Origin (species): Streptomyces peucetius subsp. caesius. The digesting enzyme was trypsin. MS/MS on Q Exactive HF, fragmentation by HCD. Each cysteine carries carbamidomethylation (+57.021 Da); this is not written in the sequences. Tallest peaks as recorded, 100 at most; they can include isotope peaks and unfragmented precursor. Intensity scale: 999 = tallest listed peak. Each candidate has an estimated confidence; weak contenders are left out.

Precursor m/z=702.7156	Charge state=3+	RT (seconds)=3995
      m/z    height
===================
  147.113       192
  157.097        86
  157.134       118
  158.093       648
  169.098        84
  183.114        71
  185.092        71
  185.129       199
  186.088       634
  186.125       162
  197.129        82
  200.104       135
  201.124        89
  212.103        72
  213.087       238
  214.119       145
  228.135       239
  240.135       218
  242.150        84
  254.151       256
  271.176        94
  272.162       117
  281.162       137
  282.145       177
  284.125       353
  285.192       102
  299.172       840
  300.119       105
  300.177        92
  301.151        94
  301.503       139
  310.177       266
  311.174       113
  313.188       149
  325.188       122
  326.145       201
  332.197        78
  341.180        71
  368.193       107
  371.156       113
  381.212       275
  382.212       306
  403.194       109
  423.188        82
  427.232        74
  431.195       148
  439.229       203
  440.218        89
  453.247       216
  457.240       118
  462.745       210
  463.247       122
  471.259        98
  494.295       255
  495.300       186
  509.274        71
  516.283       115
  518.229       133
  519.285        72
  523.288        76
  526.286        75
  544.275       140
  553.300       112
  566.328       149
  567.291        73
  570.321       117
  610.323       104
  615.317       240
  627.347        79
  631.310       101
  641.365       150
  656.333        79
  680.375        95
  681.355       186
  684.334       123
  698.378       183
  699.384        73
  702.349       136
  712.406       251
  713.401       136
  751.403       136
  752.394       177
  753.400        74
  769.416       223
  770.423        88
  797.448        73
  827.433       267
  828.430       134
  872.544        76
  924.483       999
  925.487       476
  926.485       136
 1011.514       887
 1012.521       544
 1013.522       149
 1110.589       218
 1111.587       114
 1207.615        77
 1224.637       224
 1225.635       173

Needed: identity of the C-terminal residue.
That is lysine (K).

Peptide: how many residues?
21 residues long.

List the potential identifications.
NALSALGAALNVSPDAFLAYK
Confidence: 99%

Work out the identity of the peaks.
924.48 -> y8; 1011.51 -> y9; 299.17 -> b3; 158.09 -> a2; 186.09 -> b2; 1012.52 -> y9 M+1; 925.49 -> y8 M+1; 284.13 -> internal-PDA; 381.21 -> y3; 827.43 -> y7; 310.18 -> y2; 254.15 -> internal-ALS-H2O; 494.30 -> y4; 712.41 -> y6; 615.32 -> internal-PDAFLA; 228.14 -> internal-LN; 213.09 -> internal-PD; 1224.64 -> y11; 769.42 -> b9; 1110.59 -> y10; 462.75 -> y8++; 439.23 -> b5-H2O; 185.13 -> internal-AL; 147.11 -> y1; 681.36 -> b8-NH3; 698.38 -> b8; 752.39 -> b9-NH3; 282.15 -> b3-NH3; 1225.64 -> y11 M+1; 186.13 -> internal-NV-CO; 641.37 -> y5; 313.19 -> internal-ALGA; 1013.52 -> y9 M+2; 431.20 -> internal-PDAF; 214.12 -> internal-NV; 544.28 -> internal-PDAFL; 281.16 -> b3-H2O; 751.40 -> b9-H2O; 926.49 -> y8 M+2; 200.10 -> internal-GAA; 828.43 -> y7 M+1; 463.25 -> y8++ M+1; 157.13 -> internal-AL-CO; 457.24 -> b5; 272.16 -> internal-ALS; 570.32 -> b6; 1111.59 -> y10 M+1; 371.16 -> internal-SPDA; 553.30 -> b6-NH3; 368.19 -> b4-H2O; 300.12 -> internal-SPD; 610.32 -> b7-NH3; 680.38 -> b8-H2O; 301.15 -> internal-NVS; 271.18 -> a3; 300.18 -> b3 M+1; 440.22 -> b5-NH3; 201.12 -> internal-LS; 770.42 -> b9 M+1; 157.10 -> internal-SP-CO; 242.15 -> internal-ALG; 627.35 -> b7; 332.20 -> internal-AFL; 1207.62 -> y11-NH3; 753.40 -> b9-NH3 M+1; 699.38 -> b8 M+1; 185.09 -> internal-SP; 183.11 -> internal-LS-H2O

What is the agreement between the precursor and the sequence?
The error is +4.4 ppm, given a calculated m/z of 702.7125.

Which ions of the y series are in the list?
y1, y2, y3, y4, y5, y6, y7, y8, y9, y10 and y11.

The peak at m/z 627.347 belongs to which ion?
Ion b7 is the peak at m/z 627.347: the first 7 residues (NALSALG), charge 1+.